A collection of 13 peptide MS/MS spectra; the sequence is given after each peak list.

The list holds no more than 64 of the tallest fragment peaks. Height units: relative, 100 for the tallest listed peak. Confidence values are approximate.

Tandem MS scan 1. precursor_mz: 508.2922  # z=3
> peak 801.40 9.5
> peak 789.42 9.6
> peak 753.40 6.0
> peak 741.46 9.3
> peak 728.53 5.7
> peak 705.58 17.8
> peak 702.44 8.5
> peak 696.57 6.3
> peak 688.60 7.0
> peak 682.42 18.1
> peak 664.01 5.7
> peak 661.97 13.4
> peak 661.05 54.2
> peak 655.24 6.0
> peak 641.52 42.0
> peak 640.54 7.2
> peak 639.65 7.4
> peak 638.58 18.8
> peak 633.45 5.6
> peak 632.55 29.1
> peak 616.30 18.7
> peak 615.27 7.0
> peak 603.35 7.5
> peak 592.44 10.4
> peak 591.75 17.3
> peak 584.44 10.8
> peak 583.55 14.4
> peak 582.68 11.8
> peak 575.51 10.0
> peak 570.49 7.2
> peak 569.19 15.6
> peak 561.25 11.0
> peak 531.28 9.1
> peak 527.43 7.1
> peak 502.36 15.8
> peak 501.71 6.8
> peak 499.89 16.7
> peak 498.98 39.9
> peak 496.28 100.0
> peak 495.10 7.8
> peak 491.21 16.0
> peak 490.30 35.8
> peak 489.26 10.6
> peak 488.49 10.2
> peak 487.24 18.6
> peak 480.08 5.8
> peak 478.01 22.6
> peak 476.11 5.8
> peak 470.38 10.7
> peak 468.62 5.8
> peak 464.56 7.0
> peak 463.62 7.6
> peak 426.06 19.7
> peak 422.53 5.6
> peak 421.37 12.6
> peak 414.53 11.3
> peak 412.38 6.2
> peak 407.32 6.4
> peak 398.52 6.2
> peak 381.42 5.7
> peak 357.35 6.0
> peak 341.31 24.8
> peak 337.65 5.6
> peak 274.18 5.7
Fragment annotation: 341.31 = y3 +PPK, 470.38 = y4 +E, 569.19 = y5 +V, 682.42 = y6 +L, 398.52 = y7++ +L, 705.58 = y12++, 357.35 = b3 +LKD, 728.53 = b6 +FHS, 421.37 = b7++ +L, 478.01 = b8++ +L, 527.43 = b9++ +V, 591.75 = b10++ +E, 487.24 = b4-NH3, 641.52 = y11++ or b5
ID: LKDFHSLLVEPPK
Conf.: 99%
Also possible: none

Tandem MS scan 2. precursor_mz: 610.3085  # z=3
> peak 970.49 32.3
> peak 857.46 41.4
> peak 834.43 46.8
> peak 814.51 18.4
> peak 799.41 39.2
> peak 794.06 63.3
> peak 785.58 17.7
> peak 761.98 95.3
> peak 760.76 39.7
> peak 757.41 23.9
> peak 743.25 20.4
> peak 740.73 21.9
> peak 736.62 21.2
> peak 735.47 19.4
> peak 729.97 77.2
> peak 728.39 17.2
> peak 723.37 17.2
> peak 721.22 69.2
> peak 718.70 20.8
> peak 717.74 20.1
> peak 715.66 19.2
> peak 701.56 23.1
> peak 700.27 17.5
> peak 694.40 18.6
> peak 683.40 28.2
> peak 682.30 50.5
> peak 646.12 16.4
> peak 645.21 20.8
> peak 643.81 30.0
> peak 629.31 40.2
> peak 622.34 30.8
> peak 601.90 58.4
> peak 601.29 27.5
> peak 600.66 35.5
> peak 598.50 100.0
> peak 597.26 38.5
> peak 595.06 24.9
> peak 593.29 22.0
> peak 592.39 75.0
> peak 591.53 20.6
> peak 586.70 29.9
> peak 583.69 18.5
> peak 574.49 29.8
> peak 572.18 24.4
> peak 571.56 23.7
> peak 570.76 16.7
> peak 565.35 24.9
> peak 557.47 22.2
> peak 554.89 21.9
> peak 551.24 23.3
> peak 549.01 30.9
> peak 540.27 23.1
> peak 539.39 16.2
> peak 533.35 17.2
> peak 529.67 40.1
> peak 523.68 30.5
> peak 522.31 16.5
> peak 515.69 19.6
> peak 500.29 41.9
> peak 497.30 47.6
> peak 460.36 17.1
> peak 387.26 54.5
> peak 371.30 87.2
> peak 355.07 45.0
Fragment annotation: 371.30 = y3 +PVR, 598.50 = y5 +NI, 814.51 = y7 +SE, 515.69 = y9++ +TD, 565.35 = y10++ +V, 645.21 = y11++ +C[+57.0215], 794.06 = y14++ +PSL, 540.27 = b5, 700.27 = b6 +C[+57.0215], 799.41 = b7 +V, 729.97 = b13++, 522.31 = b5-H2O
ID: ELPSLC[+57.0215]VTDSENIPVR
Conf.: 99%
Also possible: none

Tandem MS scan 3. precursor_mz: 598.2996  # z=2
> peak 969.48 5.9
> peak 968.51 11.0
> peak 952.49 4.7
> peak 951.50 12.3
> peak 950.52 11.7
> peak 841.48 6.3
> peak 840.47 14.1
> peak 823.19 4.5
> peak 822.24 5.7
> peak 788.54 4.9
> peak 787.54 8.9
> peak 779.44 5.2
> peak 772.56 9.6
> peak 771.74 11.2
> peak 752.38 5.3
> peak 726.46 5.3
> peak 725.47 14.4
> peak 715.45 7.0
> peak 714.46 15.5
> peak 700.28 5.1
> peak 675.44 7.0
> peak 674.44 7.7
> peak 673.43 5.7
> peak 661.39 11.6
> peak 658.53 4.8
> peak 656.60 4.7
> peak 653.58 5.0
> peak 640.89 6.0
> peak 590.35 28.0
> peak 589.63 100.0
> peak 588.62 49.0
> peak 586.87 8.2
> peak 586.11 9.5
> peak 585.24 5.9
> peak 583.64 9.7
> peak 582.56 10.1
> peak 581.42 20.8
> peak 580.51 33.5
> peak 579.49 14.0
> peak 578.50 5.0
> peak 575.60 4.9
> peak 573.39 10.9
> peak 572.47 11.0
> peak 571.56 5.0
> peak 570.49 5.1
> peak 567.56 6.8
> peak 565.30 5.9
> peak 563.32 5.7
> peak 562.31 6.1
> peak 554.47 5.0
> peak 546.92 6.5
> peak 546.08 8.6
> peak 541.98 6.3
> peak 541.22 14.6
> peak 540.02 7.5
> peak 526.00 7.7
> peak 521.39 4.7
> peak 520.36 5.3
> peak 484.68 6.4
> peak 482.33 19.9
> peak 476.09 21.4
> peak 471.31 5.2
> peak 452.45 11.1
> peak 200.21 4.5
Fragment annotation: 482.33 = y4, 725.47 = y6 +KD, 840.47 = y7 +D, 968.51 = y8 +Q, 471.31 = b4, 714.46 = b6 +KD, 950.52 = y8-H2O, 951.50 = y8-NH3, 200.21 = a2, 589.63 = prec-H2O++, 715.45 = b6 isotope, 726.46 = y6 isotope, 841.48 = y7 isotope, 952.49 = y8-NH3 isotope, 969.48 = y8 isotope
ID: NLQDKDTFSK
Conf.: 99%
Also possible: none

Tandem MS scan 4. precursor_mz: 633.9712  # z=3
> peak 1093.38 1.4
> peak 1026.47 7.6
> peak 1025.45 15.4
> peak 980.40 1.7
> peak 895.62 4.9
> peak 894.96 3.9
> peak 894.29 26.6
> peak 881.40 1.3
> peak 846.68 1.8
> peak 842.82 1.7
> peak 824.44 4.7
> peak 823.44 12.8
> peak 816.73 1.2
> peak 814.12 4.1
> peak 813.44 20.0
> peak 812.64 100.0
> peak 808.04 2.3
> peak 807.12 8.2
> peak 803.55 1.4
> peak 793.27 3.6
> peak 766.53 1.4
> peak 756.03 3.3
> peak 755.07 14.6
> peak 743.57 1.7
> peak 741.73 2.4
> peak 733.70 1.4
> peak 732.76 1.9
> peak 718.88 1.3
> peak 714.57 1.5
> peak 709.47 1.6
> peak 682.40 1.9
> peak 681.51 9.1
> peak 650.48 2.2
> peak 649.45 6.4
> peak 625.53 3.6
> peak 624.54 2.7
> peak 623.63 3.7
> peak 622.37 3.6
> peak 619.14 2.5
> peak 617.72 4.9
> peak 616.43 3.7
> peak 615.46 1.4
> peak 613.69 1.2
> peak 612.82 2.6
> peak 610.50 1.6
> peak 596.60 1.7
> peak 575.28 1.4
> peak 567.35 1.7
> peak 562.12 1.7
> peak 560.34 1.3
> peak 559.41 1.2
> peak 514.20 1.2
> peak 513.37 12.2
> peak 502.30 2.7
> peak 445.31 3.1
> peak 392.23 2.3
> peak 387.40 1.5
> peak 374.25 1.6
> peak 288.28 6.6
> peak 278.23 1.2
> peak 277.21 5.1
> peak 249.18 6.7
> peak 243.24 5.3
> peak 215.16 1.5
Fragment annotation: 288.28 = y2 +LR, 681.51 = y12++, 755.07 = y13++ +F, 812.64 = y14++ +D, 894.29 = y15++ +Y, 277.21 = b2 +IY, 392.23 = b3 +D, 807.12 = b14++, 513.37 = y4-H2O, 249.18 = a2, 514.20 = y4-H2O isotope
ID: IYDFDEDDVISGKDLR
Conf.: 90%
Also possible: none

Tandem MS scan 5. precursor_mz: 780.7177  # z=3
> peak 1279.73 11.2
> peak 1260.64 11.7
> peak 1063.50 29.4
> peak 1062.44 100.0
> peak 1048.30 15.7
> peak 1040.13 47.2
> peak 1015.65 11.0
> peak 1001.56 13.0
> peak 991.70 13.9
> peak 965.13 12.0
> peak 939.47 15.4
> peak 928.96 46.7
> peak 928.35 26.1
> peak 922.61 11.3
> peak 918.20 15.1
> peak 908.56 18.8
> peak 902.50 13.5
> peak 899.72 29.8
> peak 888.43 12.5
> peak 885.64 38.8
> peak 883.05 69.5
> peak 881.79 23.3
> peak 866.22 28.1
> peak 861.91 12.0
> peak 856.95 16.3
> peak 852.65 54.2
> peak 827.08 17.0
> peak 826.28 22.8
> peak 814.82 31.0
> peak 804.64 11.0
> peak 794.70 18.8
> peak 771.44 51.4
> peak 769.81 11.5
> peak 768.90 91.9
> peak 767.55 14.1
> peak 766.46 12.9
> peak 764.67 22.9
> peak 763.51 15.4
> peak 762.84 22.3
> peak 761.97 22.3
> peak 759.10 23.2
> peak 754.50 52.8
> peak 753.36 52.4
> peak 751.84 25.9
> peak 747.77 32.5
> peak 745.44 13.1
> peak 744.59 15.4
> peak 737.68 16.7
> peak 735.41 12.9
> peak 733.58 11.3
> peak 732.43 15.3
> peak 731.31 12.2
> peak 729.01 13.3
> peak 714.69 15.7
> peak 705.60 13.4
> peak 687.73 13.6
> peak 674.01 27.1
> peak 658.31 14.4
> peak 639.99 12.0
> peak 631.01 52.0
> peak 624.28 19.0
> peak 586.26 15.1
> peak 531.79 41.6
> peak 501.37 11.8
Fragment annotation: 624.28 = y5, 753.36 = y6 +E, 866.22 = y7 +I, 1062.44 = y9 +PV, 531.79 = y9++, 732.43 = b6, 639.99 = b12++, 794.70 = b15++ +PVI, 1040.13 = b19++, 586.26 = b5-NH3, 888.43 = b8-H2O, 1001.56 = b9-H2O, 631.01 = b12-H2O++, 729.01 = b14-H2O++, 1063.50 = y9 isotope
ID: FLTQLESSISTAPVIEDC[+57.0215]SSR
Conf.: 90%
Also possible: none

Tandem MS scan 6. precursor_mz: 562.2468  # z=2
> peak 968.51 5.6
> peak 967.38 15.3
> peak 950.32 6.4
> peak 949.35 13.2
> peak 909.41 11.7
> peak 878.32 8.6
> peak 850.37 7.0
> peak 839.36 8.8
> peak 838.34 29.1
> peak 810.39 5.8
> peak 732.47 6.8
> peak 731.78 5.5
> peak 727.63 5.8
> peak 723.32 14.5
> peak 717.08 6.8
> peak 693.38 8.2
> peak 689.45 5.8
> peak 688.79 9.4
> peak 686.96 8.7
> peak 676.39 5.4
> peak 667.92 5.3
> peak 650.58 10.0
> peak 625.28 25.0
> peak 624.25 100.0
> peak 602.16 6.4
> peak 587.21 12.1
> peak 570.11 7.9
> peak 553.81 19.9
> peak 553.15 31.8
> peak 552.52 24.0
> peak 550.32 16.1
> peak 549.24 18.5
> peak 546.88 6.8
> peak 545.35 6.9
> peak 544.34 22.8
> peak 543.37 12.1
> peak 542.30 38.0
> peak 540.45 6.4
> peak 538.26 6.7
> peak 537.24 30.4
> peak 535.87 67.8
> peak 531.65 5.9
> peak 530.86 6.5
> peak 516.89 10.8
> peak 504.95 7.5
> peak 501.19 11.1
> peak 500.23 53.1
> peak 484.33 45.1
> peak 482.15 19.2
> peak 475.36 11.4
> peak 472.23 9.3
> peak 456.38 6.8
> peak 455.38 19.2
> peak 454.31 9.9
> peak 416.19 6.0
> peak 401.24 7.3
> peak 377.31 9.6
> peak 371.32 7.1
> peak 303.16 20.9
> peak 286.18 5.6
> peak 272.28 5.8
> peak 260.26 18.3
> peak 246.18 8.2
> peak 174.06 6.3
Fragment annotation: 246.18 = y2 +AR, 377.31 = y3 +M, 537.24 = y4 +C[+57.0215], 624.25 = y5 +S, 723.32 = y6 +V, 838.34 = y7 +D, 967.38 = y8 +E, 484.33 = y8++, 286.18 = b3 +GVE, 401.24 = b4 +D, 500.23 = b5 +V, 587.21 = b6 +S, 878.32 = b8 +C[+57.0215]M, 949.35 = b9 +A, 482.15 = b5-H2O, 472.23 = a5, 850.37 = a8, 553.15 = prec-H2O++, 501.19 = b5 isotope, 538.26 = y4 isotope, 625.28 = y5 isotope, 839.36 = y7 isotope, 968.51 = y8 isotope
ID: GVEDVSC[+57.0215]MAR
Conf.: 99%
Also possible: none

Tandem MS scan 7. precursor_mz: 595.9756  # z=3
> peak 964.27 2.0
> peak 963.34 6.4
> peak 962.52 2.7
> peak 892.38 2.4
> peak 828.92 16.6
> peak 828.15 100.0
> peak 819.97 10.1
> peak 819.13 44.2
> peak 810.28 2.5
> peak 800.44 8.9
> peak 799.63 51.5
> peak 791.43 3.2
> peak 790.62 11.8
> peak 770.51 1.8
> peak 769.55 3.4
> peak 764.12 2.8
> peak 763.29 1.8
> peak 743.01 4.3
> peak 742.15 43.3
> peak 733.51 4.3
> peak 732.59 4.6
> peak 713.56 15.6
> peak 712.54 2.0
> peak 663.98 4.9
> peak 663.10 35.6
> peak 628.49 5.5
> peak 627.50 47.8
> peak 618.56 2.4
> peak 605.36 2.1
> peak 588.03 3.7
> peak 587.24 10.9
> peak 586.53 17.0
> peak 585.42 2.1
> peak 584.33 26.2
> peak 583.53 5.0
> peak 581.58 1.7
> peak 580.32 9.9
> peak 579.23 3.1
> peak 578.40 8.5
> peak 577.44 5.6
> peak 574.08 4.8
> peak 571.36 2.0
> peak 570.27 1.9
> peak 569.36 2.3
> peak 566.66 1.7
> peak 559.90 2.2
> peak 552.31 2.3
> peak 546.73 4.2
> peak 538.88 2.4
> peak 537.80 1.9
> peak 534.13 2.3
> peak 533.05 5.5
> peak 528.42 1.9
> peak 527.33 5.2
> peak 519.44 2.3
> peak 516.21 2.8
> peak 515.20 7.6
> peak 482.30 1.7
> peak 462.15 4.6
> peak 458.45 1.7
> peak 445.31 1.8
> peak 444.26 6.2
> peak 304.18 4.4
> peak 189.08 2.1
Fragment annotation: 769.55 = y7, 627.50 = y12++, 663.10 = y13++ +A, 713.56 = y14++ +T, 742.15 = y15++ +G, 799.63 = y16++ +D, 828.15 = y17++ +G, 189.08 = b2 +MG, 304.18 = b3 +D, 462.15 = b5 +GT, 586.53 = b13++, 790.62 = y16-H2O++, 819.13 = y17-H2O++, 515.20 = b6-H2O, 516.21 = b6-H2O isotope, 770.51 = y7 isotope
ID: MGDGTAPGTTQGPLINKK
Conf.: 99%
Also possible: none

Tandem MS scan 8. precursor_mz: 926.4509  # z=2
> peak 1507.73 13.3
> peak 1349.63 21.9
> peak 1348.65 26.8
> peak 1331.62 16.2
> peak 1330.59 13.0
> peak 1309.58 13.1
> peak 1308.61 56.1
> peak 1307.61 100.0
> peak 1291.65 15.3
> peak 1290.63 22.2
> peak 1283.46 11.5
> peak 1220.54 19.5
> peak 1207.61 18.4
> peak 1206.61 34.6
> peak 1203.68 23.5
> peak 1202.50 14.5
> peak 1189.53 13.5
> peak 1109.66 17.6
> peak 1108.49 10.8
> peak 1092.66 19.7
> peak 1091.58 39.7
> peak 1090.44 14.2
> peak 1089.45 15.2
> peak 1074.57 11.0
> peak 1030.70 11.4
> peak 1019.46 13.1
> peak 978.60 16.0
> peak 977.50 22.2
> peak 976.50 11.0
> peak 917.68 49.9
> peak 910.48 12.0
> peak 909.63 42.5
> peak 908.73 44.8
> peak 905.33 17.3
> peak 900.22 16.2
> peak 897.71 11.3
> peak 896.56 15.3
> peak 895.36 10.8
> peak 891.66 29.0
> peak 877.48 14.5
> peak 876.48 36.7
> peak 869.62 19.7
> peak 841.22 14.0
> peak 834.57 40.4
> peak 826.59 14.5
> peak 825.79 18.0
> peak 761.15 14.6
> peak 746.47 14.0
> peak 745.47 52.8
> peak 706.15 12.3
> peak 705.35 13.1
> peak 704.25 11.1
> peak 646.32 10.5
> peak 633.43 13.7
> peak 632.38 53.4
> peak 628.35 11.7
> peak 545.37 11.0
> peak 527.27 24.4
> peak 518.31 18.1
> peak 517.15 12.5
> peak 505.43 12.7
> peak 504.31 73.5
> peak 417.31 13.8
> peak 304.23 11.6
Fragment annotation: 304.23 = y2 +ER, 417.31 = y3 +I, 504.31 = y4 +S, 632.38 = y5 +Q, 745.47 = y6 +L, 876.48 = y7 +M, 977.50 = y8 +T, 1091.58 = y9 +N, 1206.61 = y10 +D, 1307.61 = y11 +T, 1507.73 = y13 +SI, 834.57 = y14++ +C[+57.0215], 545.37 = b5, 646.32 = b6 +T, 976.50 = b9 +DNT, 1220.54 = b11 +ML, 1348.65 = b12 +Q, 1074.57 = y9-NH3, 1189.53 = y10-NH3, 1290.63 = y11-NH3, 527.27 = b5-H2O, 628.35 = b6-H2O, 1089.45 = b10-H2O, 1202.50 = b11-H2O, 1330.59 = b12-H2O, 1331.62 = b12-NH3, 917.68 = prec-H2O++, 505.43 = y4 isotope, 633.43 = y5 isotope, 746.47 = y6 isotope, 877.48 = y7 isotope, 978.60 = y8 isotope, 1092.66 = y9 isotope, 1207.61 = y10 isotope, 1291.65 = y11-NH3 isotope, 1308.61 = y11 isotope, 1349.63 = b12 isotope
ID: ALC[+57.0215]SITDNTMLQSIER
Conf.: 99%
Also possible: none

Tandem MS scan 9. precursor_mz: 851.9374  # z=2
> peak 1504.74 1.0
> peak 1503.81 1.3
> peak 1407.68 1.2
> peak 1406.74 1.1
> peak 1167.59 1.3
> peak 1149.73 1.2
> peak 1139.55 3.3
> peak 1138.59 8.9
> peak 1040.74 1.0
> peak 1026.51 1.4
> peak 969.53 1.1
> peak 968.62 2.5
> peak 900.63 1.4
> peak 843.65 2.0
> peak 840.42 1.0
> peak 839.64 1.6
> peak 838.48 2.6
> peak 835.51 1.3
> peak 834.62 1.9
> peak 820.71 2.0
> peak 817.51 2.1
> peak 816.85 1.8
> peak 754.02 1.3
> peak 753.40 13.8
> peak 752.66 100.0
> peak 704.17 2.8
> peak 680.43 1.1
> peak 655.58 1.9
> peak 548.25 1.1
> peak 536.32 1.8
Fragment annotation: 536.32 = y4, 704.17 = y12++, 752.66 = y13++ +P, 1167.59 = b11
ID: AKPPPADDFIDIFEK
Conf.: 90%
Also possible: none

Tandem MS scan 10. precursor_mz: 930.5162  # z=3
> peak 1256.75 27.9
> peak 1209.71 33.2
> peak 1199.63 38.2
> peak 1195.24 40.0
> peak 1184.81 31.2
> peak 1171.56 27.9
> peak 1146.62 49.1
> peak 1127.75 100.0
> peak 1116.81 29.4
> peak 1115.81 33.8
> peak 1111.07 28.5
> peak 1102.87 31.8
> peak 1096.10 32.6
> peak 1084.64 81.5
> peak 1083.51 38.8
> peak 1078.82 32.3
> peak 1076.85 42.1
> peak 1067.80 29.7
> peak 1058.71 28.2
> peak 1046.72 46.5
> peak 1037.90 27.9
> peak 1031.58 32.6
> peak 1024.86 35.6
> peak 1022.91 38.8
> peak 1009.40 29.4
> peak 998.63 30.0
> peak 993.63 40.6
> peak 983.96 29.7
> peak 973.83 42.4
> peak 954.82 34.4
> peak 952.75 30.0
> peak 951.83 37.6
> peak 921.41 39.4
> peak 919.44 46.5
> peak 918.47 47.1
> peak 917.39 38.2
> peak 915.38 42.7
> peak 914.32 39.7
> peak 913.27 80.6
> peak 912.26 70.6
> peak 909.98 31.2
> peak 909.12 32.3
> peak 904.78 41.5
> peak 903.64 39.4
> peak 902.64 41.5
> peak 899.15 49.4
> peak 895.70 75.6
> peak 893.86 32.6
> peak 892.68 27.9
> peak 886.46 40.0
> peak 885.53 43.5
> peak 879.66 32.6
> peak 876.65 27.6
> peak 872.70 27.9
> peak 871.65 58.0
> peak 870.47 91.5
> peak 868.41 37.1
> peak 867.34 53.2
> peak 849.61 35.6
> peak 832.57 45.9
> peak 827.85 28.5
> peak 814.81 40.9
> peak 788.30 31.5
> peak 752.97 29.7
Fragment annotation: 870.47 = y7, 1084.64 = y9 +TL, 1146.62 = y20++, 788.30 = b14++, 1256.75 = b22-H2O++, 871.65 = y7 isotope
ID: VVLWSFFEALVLVAMTLGQVYYLK
Conf.: 90%
Also possible: none

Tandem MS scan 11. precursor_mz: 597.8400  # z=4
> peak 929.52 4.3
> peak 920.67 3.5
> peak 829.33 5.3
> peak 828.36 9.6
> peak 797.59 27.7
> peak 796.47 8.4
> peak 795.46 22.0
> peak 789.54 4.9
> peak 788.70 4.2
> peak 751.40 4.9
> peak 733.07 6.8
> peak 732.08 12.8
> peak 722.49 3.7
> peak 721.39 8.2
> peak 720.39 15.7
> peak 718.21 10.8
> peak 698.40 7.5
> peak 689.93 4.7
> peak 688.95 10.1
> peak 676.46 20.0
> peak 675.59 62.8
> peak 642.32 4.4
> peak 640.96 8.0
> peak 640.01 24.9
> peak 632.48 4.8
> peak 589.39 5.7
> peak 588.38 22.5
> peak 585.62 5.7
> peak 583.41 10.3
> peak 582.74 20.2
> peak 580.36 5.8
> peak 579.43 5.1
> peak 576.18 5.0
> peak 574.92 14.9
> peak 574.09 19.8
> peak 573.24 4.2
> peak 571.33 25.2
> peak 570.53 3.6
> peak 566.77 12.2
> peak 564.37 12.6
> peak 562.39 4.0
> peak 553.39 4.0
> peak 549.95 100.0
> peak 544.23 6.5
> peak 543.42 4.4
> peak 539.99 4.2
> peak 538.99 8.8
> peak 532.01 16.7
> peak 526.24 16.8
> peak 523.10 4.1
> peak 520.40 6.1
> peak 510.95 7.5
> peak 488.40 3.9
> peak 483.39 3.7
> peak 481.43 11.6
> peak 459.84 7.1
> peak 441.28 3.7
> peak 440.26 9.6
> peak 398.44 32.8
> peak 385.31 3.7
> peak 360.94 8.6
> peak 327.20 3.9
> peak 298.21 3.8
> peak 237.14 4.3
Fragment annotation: 488.40 = y4, 698.40 = y6 +PL, 795.46 = y7 +P, 398.44 = y7++, 828.36 = y15++, 920.67 = y17++ +PS, 718.21 = y20+++ +ALK, 237.14 = b2 +HV, 566.77 = b11++, 797.59 = b15++, 583.41 = y5-H2O, 796.47 = y7 isotope
ID: HVALKPSSSKPFNAEPPLSLLR
Conf.: 90%
Also possible: none

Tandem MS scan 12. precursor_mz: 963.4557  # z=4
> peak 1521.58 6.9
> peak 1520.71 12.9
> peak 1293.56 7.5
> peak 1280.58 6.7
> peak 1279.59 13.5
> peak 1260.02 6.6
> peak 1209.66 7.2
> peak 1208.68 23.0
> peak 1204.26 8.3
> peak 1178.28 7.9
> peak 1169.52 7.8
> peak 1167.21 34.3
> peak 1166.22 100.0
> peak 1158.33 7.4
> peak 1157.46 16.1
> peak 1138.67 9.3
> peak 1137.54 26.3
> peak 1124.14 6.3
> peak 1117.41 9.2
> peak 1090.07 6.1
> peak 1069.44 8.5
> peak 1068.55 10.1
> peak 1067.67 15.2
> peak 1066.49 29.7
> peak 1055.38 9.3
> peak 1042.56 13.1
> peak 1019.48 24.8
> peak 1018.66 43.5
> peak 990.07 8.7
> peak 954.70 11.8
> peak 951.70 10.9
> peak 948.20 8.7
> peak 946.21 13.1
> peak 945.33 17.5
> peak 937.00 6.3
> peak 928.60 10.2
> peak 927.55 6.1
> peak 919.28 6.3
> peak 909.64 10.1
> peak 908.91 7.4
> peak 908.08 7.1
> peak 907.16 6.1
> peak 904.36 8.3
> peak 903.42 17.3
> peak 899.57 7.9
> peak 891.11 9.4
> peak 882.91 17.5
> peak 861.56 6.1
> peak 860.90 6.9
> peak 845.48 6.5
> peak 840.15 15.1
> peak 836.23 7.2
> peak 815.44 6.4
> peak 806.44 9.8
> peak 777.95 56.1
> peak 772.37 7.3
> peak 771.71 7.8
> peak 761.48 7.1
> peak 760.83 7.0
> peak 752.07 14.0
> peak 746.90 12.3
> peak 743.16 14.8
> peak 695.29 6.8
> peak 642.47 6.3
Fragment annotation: 695.29 = y12++, 882.91 = y15++ +M[+15.9949]VE, 990.07 = y17++ +TL, 1018.66 = y18++ +G, 1166.22 = y21++ +PVV, 777.95 = y21+++, 1204.26 = y32+++, 861.56 = b7, 1520.71 = b13, 760.83 = b13++, 937.00 = b17++, 1117.41 = y20++ or b20++, 1521.58 = b13 isotope
ID: LQDYGFHSPTTSWPVVGTLM[+15.9949]VEPTESEDKAELDR
Conf.: 90%
Also possible: none

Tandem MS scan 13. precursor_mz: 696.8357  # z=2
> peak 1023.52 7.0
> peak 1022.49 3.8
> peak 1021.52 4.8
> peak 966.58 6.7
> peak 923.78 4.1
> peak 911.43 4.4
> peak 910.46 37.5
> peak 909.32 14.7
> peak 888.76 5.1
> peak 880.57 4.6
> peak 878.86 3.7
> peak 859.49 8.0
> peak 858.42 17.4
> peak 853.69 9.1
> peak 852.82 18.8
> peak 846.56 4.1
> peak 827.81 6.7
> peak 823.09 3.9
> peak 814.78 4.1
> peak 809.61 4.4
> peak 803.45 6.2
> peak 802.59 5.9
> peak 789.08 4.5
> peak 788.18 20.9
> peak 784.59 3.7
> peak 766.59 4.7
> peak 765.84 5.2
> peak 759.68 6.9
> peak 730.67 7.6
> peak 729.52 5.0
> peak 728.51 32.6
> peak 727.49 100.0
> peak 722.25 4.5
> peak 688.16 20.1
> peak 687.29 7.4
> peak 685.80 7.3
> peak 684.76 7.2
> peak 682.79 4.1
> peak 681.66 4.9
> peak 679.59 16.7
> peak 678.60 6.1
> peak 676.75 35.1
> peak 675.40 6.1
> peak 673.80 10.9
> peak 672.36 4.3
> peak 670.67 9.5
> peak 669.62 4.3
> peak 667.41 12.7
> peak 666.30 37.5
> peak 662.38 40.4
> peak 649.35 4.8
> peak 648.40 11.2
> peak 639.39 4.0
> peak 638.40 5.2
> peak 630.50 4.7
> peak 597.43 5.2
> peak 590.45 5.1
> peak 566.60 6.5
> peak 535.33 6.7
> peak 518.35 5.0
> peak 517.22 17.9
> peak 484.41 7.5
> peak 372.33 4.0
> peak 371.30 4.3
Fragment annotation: 630.50 = y5, 727.49 = y6 +P, 858.42 = y7 +M, 1021.52 = y8 +Y, 535.33 = b4, 666.30 = b5 +M, 517.22 = b4-H2O, 648.40 = b5-H2O, 688.16 = prec-H2O++, 518.35 = b4-H2O isotope, 649.35 = b5-H2O isotope, 667.41 = b5 isotope, 728.51 = y6 isotope, 859.49 = y7 isotope, 1022.49 = y8 isotope
ID: EELYMPPMNIR
Conf.: 90%
Also possible: none

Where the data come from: The sample material stems from Magallana gigas. Proteins were subjected to digestion with trypsin. Fragment m/z values are accurate only to about 0.5.